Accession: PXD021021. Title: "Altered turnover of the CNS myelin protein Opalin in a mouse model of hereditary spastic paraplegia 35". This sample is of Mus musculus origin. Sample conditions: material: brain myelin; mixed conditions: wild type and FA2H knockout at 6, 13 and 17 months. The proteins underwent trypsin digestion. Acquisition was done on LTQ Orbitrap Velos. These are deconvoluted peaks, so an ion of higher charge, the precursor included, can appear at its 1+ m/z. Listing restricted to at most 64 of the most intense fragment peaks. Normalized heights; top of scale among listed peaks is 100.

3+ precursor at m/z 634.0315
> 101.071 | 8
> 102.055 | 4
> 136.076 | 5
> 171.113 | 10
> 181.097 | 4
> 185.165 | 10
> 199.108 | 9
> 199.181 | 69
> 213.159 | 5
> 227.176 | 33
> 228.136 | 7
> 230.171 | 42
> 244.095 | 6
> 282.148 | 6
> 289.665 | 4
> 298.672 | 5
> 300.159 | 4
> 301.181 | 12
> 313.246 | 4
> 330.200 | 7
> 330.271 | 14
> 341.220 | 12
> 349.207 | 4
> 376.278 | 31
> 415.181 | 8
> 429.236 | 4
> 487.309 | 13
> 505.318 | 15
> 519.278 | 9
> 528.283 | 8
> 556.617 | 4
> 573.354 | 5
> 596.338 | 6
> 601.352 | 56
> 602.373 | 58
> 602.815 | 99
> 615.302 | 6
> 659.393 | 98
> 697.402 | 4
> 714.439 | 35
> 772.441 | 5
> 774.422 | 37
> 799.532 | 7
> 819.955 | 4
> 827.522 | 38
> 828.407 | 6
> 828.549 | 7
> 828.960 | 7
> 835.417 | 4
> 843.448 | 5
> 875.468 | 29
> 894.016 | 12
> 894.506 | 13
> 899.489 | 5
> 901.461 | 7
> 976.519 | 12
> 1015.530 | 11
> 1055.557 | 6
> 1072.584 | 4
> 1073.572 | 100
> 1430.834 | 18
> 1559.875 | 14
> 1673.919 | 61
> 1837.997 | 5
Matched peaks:
  376.28 y1
  505.32 y2
  602.37 y3
  659.39 y4
  330.20 y4(2+)
  774.42 y5
  875.47 y6
  976.52 y7
  1073.57 y8
  1430.83 y9
  1559.88 y10
  1673.92 y11
  596.34 y12(3+)
  227.18 b2
  341.22 b3
  827.52 b5
  487.31 y2-H2O
  429.24 y6-H2O(2+)
  1055.56 y8-H2O
  528.28 y8-H2O(2+)
  199.18 a2
  799.53 a5
  171.11 internal-PT-CO
  181.10 internal-PT-H2O
  199.11 internal-PT
  228.14 internal-LN
  244.10 internal-NE
  415.18 internal-PTTD
  601.35 internal-NEK(tmt)
  714.44 internal-LNEK(tmt)
  102.06 immonium E
  230.17 tag ion
Call: ILNEK(tmt)PTTDGPEK(tmt)
Estimated probability: 0.99
Modifications: a TMT 6/10/11-plex tag on K5 and a TMT 6/10/11-plex tag on K13; Molecular formula: C78[13C]8H144N18[15N]2O27; Error: +0.4 ppm; Share of listed intensity explained: 74%; Source protein: STE20-like serine/threonine-protein kinase (Slk, O54988); Order not fixed by the main ion series: none